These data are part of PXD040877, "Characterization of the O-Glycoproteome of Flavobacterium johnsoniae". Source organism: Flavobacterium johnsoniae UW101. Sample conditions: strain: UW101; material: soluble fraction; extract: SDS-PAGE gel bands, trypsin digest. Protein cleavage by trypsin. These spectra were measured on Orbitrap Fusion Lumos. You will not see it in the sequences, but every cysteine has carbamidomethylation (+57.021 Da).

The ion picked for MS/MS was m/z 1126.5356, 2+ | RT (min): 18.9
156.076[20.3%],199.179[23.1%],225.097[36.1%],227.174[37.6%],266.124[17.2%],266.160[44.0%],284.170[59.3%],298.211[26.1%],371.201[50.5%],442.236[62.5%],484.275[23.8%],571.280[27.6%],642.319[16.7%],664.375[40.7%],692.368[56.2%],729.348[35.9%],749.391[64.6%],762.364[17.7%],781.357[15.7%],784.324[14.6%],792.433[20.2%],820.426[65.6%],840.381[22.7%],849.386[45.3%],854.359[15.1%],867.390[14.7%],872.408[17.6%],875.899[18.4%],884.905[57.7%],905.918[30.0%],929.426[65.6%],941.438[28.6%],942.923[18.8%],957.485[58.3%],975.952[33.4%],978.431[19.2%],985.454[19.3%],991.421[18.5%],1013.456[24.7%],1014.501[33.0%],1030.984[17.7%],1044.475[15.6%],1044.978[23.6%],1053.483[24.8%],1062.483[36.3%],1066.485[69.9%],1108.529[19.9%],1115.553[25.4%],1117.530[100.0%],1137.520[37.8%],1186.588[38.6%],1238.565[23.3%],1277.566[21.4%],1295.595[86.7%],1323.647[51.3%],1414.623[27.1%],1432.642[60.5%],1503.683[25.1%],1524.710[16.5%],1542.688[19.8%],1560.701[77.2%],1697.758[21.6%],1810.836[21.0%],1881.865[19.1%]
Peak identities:
  284.170 y2 +HK
  371.201 y3 +S
  442.236 y4 +A
  571.280 y5 +E
  642.319 y6 +A
  729.348 y7 +S
  872.408 y8 +E(me)
  929.426 y9 +G
  1066.485 y10 +H
  1137.520 y11 +A
  1238.565 y12 +T
  1295.595 y13 +G
  1432.642 y14 +H
  1503.683 y15 +A
  1560.701 y16 +G
  1697.758 y17 +H
  849.386 y17^2+
  884.905 y18^2+ +A
  1013.456 y21^2+ +AAD
  227.174 b2 +IL
  298.211 b3 +A
  484.275 b5 +AD
  692.368 b7 +AH
  749.391 b8 +G
  820.426 b9 +A
  957.485 b10 +H
  1014.501 b11 +G
  1115.553 b12 +T
  1186.588 b13 +A
  1323.647 b14 +H
  762.364 b16^2+ +GE(me)
  1810.836 b19 +SAE
  905.918 b19^2+
  1881.865 b20 +A
  941.438 b20^2+
  1053.483 b22^2+ +SH
  266.160 y2-18
  1277.566 y13-18
  1414.623 y14-18
  1542.688 y16-18
  840.381 y17-18^2+
  875.899 y18-18^2+
  975.952 b21-18^2+
  1044.475 b22-18^2+
  199.179 a2
  664.375 a7
  792.433 a9
  1117.530 p-18^2+
  225.097 int SH
  266.124 int AHG
  1044.978 b22-18^2+ isotope
Rank 1: ILAADAHGAHGTAHGE(me)SAEASHK (highly likely, 90%)
Elemental formula: C94H146N32O33 | Calculated mass: 2251.0730 Da | Precursor mass error: -7.3 ppm | Bonds covered: 20 of 22 | Organism: Flavobacterium johnsoniae